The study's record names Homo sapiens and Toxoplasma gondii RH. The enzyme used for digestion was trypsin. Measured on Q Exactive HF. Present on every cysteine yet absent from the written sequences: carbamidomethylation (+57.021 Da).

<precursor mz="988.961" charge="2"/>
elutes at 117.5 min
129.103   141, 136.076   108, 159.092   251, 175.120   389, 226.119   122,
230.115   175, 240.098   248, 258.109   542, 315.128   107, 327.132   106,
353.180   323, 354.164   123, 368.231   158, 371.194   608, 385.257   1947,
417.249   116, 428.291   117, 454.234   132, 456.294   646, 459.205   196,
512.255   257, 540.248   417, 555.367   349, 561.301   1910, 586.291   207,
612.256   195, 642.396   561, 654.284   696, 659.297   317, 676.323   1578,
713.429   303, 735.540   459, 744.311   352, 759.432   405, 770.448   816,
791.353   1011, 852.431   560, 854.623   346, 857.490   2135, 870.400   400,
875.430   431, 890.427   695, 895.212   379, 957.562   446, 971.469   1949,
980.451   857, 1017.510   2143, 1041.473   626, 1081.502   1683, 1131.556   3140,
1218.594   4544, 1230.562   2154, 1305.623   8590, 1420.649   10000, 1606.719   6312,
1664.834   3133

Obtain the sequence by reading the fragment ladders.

With m/z 988.961 and charge 2+, the precursor has a neutral mass of 1975.907 Da.

Beginning at water plus a proton (19.018), read the y ions from the C-terminus:
y1 175.120: +156.102 = R
y3 385.257: +210.137 = a mass that would fit L/I + P
y5 555.367: +170.110 = a mass that would fit A + V, or G + L/I
y6 642.396: +87.029 = S
y7 713.429: +71.033 = A
y8 770.448: +57.019 = G
y9 857.490: +87.042 = S
y10 1017.510: +160.020 = C(+57.02)
y11 1131.556: +114.046 = N
y12 1218.594: +87.038 = S
y13 1305.623: +87.029 = S
y14 1420.649: +115.026 = D
y15 1606.719: +186.070 = W
From the last y ion up to MH+: 370.20 = residues not identified by this step

With a proton (1.007) as the starting point, the b ladder from the N-terminus reads:
b2 258.109: +257.102 = a mass that would fit A + W, or C(+57.02) + P, or E + Q
b3 371.194: +113.085 = L/I

From these steps alone: <gap 257.102>LWDSSNCSGAS<gap 170.110><gap 210.137>R. L stands for leucine or isoleucine, which have the same mass.

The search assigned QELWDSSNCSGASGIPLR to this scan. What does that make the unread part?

257.102 Da is QE, whose residues add up to 257.101.
170.110 Da is GI, whose residues add up to 170.106.
210.137 Da is PL, whose residues add up to 210.137.
The whole peptide comes to 1975.906 Da, against 1975.907 measured.

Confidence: almost certain
Peaks accounted for: 159.092 -> W immonium; 175.120 -> y1; 230.115 -> a2; 240.098 -> b2-H2O; 258.109 -> b2; 353.180 -> b3-H2O; 354.164 -> b3-NH3; 368.231 -> y3-NH3; 371.194 -> b3; 385.257 -> y3; 540.248 -> b4-NH3; 555.367 -> y5; 642.396 -> y6; 654.284 -> b5-H2O; 713.429 -> y7; 770.448 -> y8; 857.490 -> y9; 980.451 -> prec-NH3++; 1017.510 -> y10; 1131.556 -> y11; 1218.594 -> y12; 1305.623 -> y13; 1420.649 -> y14; 1606.719 -> y15